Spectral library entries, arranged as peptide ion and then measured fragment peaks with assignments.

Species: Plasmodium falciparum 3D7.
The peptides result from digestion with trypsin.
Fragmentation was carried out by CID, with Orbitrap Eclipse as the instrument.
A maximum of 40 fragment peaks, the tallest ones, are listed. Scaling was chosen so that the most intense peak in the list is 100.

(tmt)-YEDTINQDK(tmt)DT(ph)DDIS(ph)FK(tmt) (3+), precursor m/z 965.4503
1. (523.345 2%) (y2)
2. (592.367 2%) (y3-H3PO4)
3. (637.304 7%) (b3)
4. (663.319 2%)
5. (695.318 5%)
6. (705.451 9%) (y4-H3PO4)
7. (744.307 3%)
8. (745.918 3%)
9. (794.907 5%) (y9-H3PO4++)
10. (820.477 6%) (y5-H3PO4)
11. (840.929 5%) (b10++)
12. (841.430 6%) (b10++ isotope)
13. (882.447 6%) (b11-H3PO4++)
14. (882.949 8%) (b11-H3PO4++ isotope)
15. (894.130 3%)
16. (894.464 17%)
17. (900.134 24%)
18. (900.468 100%)
19. (906.135 2%)
20. (906.471 7%)
21. (911.778 2%)
22. (918.456 2%) (y5)
23. (939.961 2%) (b12-H3PO4++)
24. (940.462 4%) (b12-H3PO4++ isotope)
25. (988.951 4%) (b12++)
26. (989.452 6%) (b12++ isotope)
27. (997.474 3%) (b13-H3PO4++)
28. (997.976 5%) (b13-H3PO4++ isotope)
29. (1032.049 2%)
30. (1046.463 5%) (b13++)
31. (1046.965 8%) (b13++ isotope)
32. (1080.537 2%) (y14-H3PO4++)
33. (1081.038 4%) (y14-H3PO4++ isotope)
34. (1089.031 2%)
35. (1103.504 3%)
36. (1116.522 2%) (y7-H3PO4)
37. (1138.021 4%)
38. (1208.565 7%) (b8)
39. (1211.552 3%)
40. (1408.697 6%)
Confidence: 99%

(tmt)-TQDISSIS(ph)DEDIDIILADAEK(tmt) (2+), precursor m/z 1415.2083
1. (574.304 96%) (b3)
2. (576.356 100%) (y3)
3. (687.388 37%) (b4)
4. (691.389 38%) (y4)
5. (762.420 31%) (y5)
6. (774.421 24%) (b5)
7. (861.452 21%) (b6)
8. (875.505 60%) (y6)
9. (974.538 27%) (b7)
10. (988.589 35%) (y7)
11. (1043.558 24%) (b8-H3PO4)
12. (1101.674 86%) (y8)
13. (1158.586 76%) (b9-H3PO4)
14. (1216.701 32%) (y9)
15. (1287.636 21%) (b10-H3PO4)
16. (1329.786 71%) (y10)
17. (1330.789 77%) (y10 isotope)
18. (1348.713 66%)
19. (1375.727 20%)
20. (1392.664 23%)
21. (1397.701 24%)
22. (1402.656 42%) (b11-H3PO4)
23. (1403.660 42%) (b11-H3PO4 isotope)
24. (1445.816 23%)
25. (1573.857 64%) (y12)
26. (1574.860 94%) (y12 isotope)
27. (1630.770 51%) (b13-H3PO4)
28. (1631.773 76%) (b13-H3PO4 isotope)
29. (1688.884 19%) (y13)
30. (1689.887 31%) (y13 isotope)
31. (1729.750 20%)
32. (1743.855 20%) (b14-H3PO4)
33. (1744.858 32%) (b14-H3PO4 isotope)
34. (1757.906 23%) (y14-H3PO4)
35. (1758.910 45%) (y14-H3PO4 isotope)
36. (1856.911 35%)
37. (1857.940 46%)
38. (1871.994 23%)
39. (1959.027 28%)
40. (1971.028 31%)
Confidence: 99%